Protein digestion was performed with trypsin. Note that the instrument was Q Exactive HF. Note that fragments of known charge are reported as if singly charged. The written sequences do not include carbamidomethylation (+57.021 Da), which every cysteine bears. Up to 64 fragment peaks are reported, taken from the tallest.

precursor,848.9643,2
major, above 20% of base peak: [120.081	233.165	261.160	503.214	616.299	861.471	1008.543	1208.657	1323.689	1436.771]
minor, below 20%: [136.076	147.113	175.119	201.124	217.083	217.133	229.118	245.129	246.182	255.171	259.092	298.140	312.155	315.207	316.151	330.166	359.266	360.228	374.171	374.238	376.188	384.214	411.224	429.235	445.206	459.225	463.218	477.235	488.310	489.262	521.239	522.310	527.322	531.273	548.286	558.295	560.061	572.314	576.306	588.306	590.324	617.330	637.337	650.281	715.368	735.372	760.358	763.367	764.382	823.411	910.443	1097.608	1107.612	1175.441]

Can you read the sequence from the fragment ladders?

The precursor m/z of 848.9643 at charge 2+ translates to a neutral mass of 1695.914 Da.

y-ion series, C-terminus onward, starting at 19.018 (water plus a proton):
y1 147.113: +128.095 = K
y2 246.182: +99.069 = V
y3 359.266: +113.084 = L/I
y4 488.310: +129.044 = E
y? 861.471: +373.161 = an unassigned stretch
y? 1008.543: +147.072 = F
y? 1107.612: +99.069 = V
y? 1208.657: +101.045 = T
y? 1323.689: +115.032 = D
y? 1436.771: +113.082 = L/I
What remains between the final y ion and the whole peptide (MH+)? 260.15 = a gap (could be F + L/I, in either order)

Here is the b series, read from the N-terminus and starting from a proton (1.007):
b2 261.160: +260.153 = a gap (could be F + L/I, in either order)
b? 590.324: +329.164 = an unassigned stretch

Sequence with mass gaps: {260.153}LDTVF{373.161}ELVK. I and L are not distinguished.

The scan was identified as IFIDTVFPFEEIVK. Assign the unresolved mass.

IF accounts for the 260.153 gap (calc. 260.152).
PFE accounts for the 373.161 gap (calc. 373.164).
The peptide's calculated mass is 1695.912 Da.

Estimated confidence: confident, 99%
Explained peaks: 261.160 -> b2 | 233.165 -> a2 | 1008.543 -> y8 | 861.471 -> y7 | 120.081 -> F immonium | 503.214 -> internal PFEE | 1323.689 -> y11 | 1436.771 -> y12 | 1208.657 -> y10 | 616.299 -> internal PFEEI | 1107.612 -> y9 | 312.155 -> internal IDT-H2O | 374.171 -> internal PFE | 376.188 -> internal FID | 330.166 -> internal IDT | 715.368 -> internal PFEEIV | 298.140 -> internal DTV-H2O | 477.235 -> internal FIDT | 488.310 -> y4 | 316.151 -> internal DTV | 245.129 -> internal FP | 463.218 -> internal DTVF | 429.235 -> internal IDTV | 201.124 -> internal TV | 229.118 -> internal ID | 359.266 -> y3 | 217.083 -> internal DT | 590.324 -> b5 | 147.113 -> y1 | 572.314 -> b5-H2O | 217.133 -> internal FP-CO | 246.182 -> y2 | 259.092 -> internal EE | 521.239 -> internal FPFE